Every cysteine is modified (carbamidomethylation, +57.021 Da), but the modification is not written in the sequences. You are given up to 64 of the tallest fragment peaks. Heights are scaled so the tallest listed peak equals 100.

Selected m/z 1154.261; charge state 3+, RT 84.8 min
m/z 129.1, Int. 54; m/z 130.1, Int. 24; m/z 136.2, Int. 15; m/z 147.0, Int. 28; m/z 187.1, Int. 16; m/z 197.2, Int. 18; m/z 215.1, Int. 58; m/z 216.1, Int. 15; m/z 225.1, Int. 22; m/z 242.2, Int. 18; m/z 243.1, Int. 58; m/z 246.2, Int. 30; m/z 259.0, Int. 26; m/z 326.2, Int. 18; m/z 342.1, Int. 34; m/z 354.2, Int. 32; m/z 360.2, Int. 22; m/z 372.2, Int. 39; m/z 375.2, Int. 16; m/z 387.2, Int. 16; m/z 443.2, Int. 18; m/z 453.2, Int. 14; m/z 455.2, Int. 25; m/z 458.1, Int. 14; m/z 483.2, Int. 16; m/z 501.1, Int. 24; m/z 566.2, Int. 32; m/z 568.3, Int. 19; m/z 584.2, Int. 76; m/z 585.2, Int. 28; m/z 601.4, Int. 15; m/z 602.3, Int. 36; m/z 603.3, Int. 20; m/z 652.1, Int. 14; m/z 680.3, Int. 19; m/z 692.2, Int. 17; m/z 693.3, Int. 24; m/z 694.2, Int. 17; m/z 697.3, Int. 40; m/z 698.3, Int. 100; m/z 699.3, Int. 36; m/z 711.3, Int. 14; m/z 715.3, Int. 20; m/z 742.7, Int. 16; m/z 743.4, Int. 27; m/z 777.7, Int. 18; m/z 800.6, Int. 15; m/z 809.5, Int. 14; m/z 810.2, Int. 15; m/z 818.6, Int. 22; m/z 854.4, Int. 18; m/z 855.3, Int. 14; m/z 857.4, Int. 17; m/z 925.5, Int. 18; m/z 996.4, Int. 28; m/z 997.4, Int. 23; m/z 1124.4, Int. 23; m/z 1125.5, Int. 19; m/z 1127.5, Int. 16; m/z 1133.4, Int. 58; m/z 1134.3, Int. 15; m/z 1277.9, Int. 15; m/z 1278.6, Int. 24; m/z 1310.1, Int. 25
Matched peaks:
  147.0 y1 +K
  246.2 y2 +V
  375.2 y3 +E
  601.4 y5 +PE
  698.3 y6 +P
  854.4 y7 +R
  925.5 y8 +A
  996.4 y9 +A
  1124.4 y10 +Q
  693.3 y12++ +NF
  800.6 y14++ +DV
  857.4 y15++ +L
  1310.1 y23++
  243.1 b2 +EL
  372.2 b3 +E
  501.1 b4 +E
  602.3 b5 +T
  715.3 b6 +I
  711.3 b12++
  818.6 b14++ +IT
  129.1 y1-H2O
  680.3 y6-H2O
  225.1 b2-H2O
  354.2 b3-H2O
  483.2 b4-H2O
  584.2 b5-H2O
  697.3 b6-H2O
  215.1 a2
  585.2 b5-H2O iso1
  699.3 y6 iso1
  1125.5 y10 iso1
Peptide call: ELEETIKPYNM[+15.9949]GITLLDVNFQAARPPEEVK, very high
Elemental formula: C154H246N38O50S
Monoisotopic mass: 3459.7596 Da
Intensity explained: 59%
Backbone bonds with an ion: 20 of 29
Measured neutral mass: 3459.761 Da

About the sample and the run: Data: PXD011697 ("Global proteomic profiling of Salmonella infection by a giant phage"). The sample under study is from Salmonella phage SPN3US. Experimental condition: material: cells; medium: M9CA medium with glucose. The digest was prepared with trypsin. Source instrument: Orbitrap Fusion Lumos. MS2 resolution: low (0.5 m/z tolerance).